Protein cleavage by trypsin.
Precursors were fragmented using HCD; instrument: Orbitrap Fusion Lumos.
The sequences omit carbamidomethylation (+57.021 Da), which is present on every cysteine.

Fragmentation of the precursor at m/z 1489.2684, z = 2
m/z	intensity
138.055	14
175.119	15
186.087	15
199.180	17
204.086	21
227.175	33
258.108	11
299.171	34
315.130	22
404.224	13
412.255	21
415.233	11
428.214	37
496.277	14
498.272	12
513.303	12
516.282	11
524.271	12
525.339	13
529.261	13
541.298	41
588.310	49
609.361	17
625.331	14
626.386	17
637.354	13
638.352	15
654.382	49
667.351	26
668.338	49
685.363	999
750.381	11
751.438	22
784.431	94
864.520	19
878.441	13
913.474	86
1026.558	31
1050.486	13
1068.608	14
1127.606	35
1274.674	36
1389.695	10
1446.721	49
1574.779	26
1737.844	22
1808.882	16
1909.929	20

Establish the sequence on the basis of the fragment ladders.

The precursor is at m/z 1489.2684, its charge is 2+, and its neutral mass is 2976.522 Da.

The y series is read from the C-terminus and starts from water plus a proton (19.018):
y1 175.119: +156.101 = R
y3 404.224: +229.105 = tentatively Q + T, order unknown
y5 588.310: +184.086 = tentatively P + S, order unknown
y6 685.363: +97.053 = P
y7 784.431: +99.068 = V
y8 913.474: +129.043 = E
y9 1026.558: +113.084 = L/I
y10 1127.606: +101.048 = T
y11 1274.674: +147.068 = F
y12 1389.695: +115.021 = D
y13 1446.721: +57.026 = G
y14 1574.779: +128.058 = Q
y15 1737.844: +163.065 = Y
y16 1808.882: +71.038 = A
y17 1909.929: +101.047 = T
Going from the last y ion to the whole peptide (MH+): 1067.60 = residues not identified by this step

b ladder from the N-terminus, baseline proton = 1.007:
b2 227.175: +226.168 = possibly L/I + L/I
b ion 525.339: +298.164 = residues not identified by this step
b ion 654.382: +129.043 = E
b ion 751.438: +97.056 = P
b ion 864.520: +113.082 = L/I
b ion 1068.608: +204.088 = tentatively F + G, order unknown

What the steps support is {226.168}{298.164}EPL{204.088}TAYQGDFTLEVP{184.086}{229.105}R; they leave the rest open. L is written for L/I.

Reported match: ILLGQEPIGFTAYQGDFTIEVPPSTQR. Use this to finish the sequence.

226.168: IL, 226.168 by calculation
298.164: LGQ, 298.164 by calculation
204.088: GF, 204.090 by calculation
184.086: PS, 184.085 by calculation
229.105: TQ, 229.106 by calculation
The peptide's calculated mass is 2976.523 Da.

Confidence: confident, 99%
Peak labels: 175.119 -> y1+ | 186.087 -> internal-GQ | 199.180 -> a2+ | 227.175 -> b2+ | 258.108 -> internal-QE | 299.171 -> internal-LGQ | 315.130 -> internal-GQE | 404.224 -> y3+ | 412.255 -> internal-LLGQ | 415.233 -> internal-PIGF | 428.214 -> internal-LGQE | 516.282 -> internal-PIGFT | 525.339 -> b5+ | 588.310 -> y5+ | 626.386 -> a6+ | 637.354 -> b6-NH3+ | 654.382 -> b6+ | 667.351 -> y6-H2O+ | 668.338 -> y6-NH3+ | 685.363 -> y6+ | 751.438 -> b7+ | 784.431 -> y7+ | 864.520 -> b8+ | 913.474 -> y8+ | 1026.558 -> y9+ | 1068.608 -> b10+ | 1127.606 -> y10+ | 1274.674 -> y11+ | 1389.695 -> y12+ | 1446.721 -> y13+ | 1574.779 -> y14+ | 1737.844 -> y15+ | 1808.882 -> y16+ | 1909.929 -> y17+